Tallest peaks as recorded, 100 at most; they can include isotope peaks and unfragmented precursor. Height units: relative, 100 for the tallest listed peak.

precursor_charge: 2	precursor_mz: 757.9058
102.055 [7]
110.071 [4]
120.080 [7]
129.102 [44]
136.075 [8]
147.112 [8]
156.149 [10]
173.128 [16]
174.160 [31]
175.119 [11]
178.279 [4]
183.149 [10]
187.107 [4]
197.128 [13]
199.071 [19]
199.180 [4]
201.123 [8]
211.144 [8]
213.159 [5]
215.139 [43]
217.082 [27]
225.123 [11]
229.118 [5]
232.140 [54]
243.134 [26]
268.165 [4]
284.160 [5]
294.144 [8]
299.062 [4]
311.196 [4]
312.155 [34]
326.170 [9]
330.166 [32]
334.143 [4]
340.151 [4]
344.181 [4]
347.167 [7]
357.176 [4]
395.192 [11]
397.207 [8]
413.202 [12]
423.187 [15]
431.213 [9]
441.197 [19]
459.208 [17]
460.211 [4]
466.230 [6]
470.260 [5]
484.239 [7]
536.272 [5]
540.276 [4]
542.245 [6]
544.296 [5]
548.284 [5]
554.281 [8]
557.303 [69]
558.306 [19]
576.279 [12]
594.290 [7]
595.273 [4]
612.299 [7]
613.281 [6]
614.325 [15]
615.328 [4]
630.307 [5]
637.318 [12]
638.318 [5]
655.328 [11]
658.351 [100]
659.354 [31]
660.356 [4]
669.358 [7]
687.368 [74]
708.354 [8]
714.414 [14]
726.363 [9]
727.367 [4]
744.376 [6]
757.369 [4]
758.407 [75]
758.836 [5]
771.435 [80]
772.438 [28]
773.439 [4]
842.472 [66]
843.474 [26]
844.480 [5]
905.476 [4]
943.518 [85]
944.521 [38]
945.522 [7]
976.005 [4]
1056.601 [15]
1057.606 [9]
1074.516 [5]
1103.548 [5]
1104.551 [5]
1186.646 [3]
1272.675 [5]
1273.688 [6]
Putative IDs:
#1 ELSELTAITPIDGR, very high, 99%
Precursor mass error: -1.1 ppm | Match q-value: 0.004 | Neutral mass: 1513.797 Da | Peptide ends: one end was not made by the enzyme
Fragment assignments: [(102.055, "a(1)"), (173.128, "internal LS-CO"), (175.119, "y(1)"), (183.149, "internal PI-CO"), (199.071, "internal SE-H2O"), (201.123, "internal LS"), (211.144, "internal PI"), (215.139, "a(2)"), (217.082, "internal SE"), (225.123, "b(2)-H2O"), (229.118, "internal ID"), (232.140, "y(2)"), (243.134, "b(2)"), (312.155, "b(3)-H2O"), (326.170, "internal PID"), (330.166, "b(3)"), (344.181, "internal ELT"), (347.167, "y(3)"), (431.213, "a(4)"), (441.197, "b(4)-H2O"), (459.208, "b(4)"), (460.211, "b(4) 13C"), (540.276, "y(5)-NH3"), (554.281, "b(5)-H2O"), (557.303, "y(5)"), (558.306, "y(5) 13C"), (655.328, "b(6)-H2O"), (658.351, "y(6)"), (659.354, "y(6) 13C"), (660.356, "y(6) 13C2"), (726.363, "b(7)-H2O"), (727.367, "b(7)-H2O 13C"), (744.376, "b(7)"), (771.435, "y(7)"), (772.438, "y(7) 13C"), (773.439, "y(7) 13C2"), (842.472, "y(8)"), (843.474, "y(8) 13C"), (844.480, "y(8) 13C2"), (943.518, "y(9)"), (944.521, "y(9) 13C"), (945.522, "y(9) 13C2"), (1056.601, "y(10)"), (1057.606, "y(10) 13C"), (1272.675, "y(12)"), (1273.688, "y(12) 13C")]

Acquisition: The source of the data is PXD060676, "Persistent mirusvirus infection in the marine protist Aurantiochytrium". Conditions of this sample: organism: Aurantiochytrium limacinum; strain: ATCC MYA-1381. The peptides come from proteins digested with trypsin. Acquisition: HCD on Orbitrap Fusion Lumos.